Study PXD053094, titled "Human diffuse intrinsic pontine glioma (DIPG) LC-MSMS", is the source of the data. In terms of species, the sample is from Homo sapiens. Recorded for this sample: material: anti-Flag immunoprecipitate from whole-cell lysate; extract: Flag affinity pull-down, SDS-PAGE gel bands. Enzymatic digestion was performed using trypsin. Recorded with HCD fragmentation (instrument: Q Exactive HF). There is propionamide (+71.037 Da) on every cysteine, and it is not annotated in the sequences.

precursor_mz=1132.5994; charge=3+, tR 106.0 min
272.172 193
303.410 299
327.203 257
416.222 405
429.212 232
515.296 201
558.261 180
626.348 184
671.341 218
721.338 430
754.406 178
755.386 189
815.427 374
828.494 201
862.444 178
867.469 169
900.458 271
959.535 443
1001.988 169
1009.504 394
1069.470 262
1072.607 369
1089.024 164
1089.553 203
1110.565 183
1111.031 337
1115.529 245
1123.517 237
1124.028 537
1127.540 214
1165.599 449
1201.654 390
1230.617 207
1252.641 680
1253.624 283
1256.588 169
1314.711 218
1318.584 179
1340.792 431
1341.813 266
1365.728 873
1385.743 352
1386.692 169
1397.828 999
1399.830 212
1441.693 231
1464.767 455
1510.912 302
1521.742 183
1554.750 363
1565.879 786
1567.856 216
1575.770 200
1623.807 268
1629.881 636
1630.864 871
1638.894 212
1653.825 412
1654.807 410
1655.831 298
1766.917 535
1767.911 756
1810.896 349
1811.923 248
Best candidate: VNLIGEHTDYNQGLVLPM(+15.99)ALELMTVLVGSPR (confidence 90%)
Formula: C150H247N39O46S2 | Calculated mass: 3394.7629 Da | Error: +4.0 ppm | Explained intensity: 38% | Cleavages seen: 14 of 30 | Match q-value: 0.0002 | Organism: Homo sapiens | Neutral mass: 3394.776 Da | Order not fixed by the main ion series: V1-L3, I4-E6, H7-N11, Q12-G13, P17-L20, T24-L26, G28-S29, P30-R31
Fragment ions:
272.172 193 y_2
303.410 299 n/a
327.203 257 b_3
416.222 405 y_4
429.212 232 n/a
515.296 201 y_5
558.261 180 internal PM(+15.99)ALE
626.348 184 b_6
671.341 218 internal PM(+15.99)ALEL
721.338 430 b_13(2+)
754.406 178 n/a
755.386 189 n/a
815.427 374 y_15(2+)
828.494 201 y_8
862.444 178 n/a
867.469 169 n/a
900.458 271 n/a
959.535 443 y_9
1001.988 169 n/a
1009.504 394 n/a
1069.470 262 n/a
1072.607 369 y_10
1089.024 164 n/a
1089.553 203 b_20-NH3(2+)
1110.565 183 n/a
1111.031 337 n/a
1115.529 245 n/a
1123.517 237 n/a
1124.028 537 n/a
1127.540 214 n/a
1165.599 449 n/a
1201.654 390 y_11
1230.617 207 n/a
1252.641 680 n/a
1253.624 283 n/a
1256.588 169 b_11
1314.711 218 n/a
1318.584 179 n/a
1340.792 431 n/a
1341.813 266 n/a
1365.728 873 n/a
1385.743 352 y_25(2+)
1386.692 169 n/a
1397.828 999 n/a
1399.830 212 n/a
1441.693 231 b_13
1464.767 455 n/a
1510.912 302 n/a
1521.742 183 n/a
1554.750 363 b_14
1565.879 786 y_15-CH4SO
1567.856 216 n/a
1575.770 200 n/a
1623.807 268 n/a
1629.881 636 y_15
1630.864 871 n/a
1638.894 212 n/a
1653.825 412 b_15
1654.807 410 n/a
1655.831 298 n/a
1766.917 535 b_16
1767.911 756 b_16 13C
1810.896 349 n/a
1811.923 248 n/a